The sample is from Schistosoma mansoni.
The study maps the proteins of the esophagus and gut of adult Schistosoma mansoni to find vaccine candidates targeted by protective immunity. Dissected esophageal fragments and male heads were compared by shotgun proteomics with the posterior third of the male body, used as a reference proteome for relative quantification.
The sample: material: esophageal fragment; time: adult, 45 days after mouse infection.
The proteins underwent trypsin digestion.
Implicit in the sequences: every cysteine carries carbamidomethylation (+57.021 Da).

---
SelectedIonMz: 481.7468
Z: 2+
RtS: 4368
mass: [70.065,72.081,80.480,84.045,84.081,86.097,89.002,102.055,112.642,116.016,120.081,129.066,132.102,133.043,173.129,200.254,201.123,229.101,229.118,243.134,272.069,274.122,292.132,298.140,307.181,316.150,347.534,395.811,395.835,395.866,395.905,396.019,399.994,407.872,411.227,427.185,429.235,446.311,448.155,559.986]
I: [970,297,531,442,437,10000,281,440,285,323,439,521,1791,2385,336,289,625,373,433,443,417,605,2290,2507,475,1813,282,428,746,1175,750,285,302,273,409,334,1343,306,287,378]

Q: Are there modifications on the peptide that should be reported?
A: No, there is none to report.

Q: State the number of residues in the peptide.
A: The peptide has 8 residues.

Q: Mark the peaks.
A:
y1 +L: 132.10
y2 +C: 292.13
b2 +ID: 229.12
b3 +S: 316.15
b4 +I: 429.24
y2-H2O: 274.12
b3-H2O: 298.14
b4-H2O: 411.23
a2: 201.12
internal LE: 243.13
E-H2O immonium: 84.05
L/I immonium: 86.10
E immonium: 102.06
C(cam) immonium: 133.04

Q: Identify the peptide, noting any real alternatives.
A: IDSILECL (high, 99%)

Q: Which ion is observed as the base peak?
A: m/z 86.097 corresponds to L/I immonium, i.e. the immonium ion of leucine or isoleucine.

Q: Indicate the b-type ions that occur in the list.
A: b2, b3 and b4.